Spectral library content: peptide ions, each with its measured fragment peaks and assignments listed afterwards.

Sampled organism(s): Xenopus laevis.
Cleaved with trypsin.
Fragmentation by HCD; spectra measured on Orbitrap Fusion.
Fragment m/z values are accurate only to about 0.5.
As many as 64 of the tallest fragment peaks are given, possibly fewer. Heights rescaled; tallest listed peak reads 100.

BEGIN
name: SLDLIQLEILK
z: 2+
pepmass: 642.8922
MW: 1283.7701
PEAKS
129.18, 15
130.09, 9
147.03, 10 = y1+
171.10, 10
173.04, 100 = a2+
199.21, 9
201.12, 45 = b2+
229.13, 10
242.18, 7 = y2-H2O+
243.17, 8 = y2-NH3+
260.19, 10 = y2+
298.90, 9
316.02, 47 = b3+
317.11, 13
354.57, 6
370.94, 8
373.23, 10 = y3+
396.36, 6
401.22, 11 = a4+
429.22, 10 = b4+
484.23, 12 = y4-H2O+
485.40, 6
491.48, 6
494.98, 7
502.30, 9 = y4+
511.34, 7
581.29, 7
589.23, 7
597.46, 9 = y5-H2O+
599.06, 7
607.29, 6
615.45, 13 = y5+
616.44, 8
637.51, 6
712.34, 7
725.46, 15 = y6-H2O+
726.56, 17
743.43, 26 = y6+
744.40, 14 = y6+ isotope
789.26, 10
804.63, 5
808.02, 7
825.34, 6
826.50, 5
856.42, 24 = y7+
857.37, 19
904.20, 4
933.94, 4
942.27, 4
969.56, 16 = y8+
970.53, 10 = y8+ isotope
973.17, 5
1000.55, 5
1029.64, 5
1048.71, 5
1084.68, 31 = y9+
1085.60, 21 = y9+ isotope
1095.16, 6
1103.52, 4
1112.74, 2
1113.48, 2
1162.46, 4
1197.78, 3 = y10+
1221.56, 3
END
Confidence: confident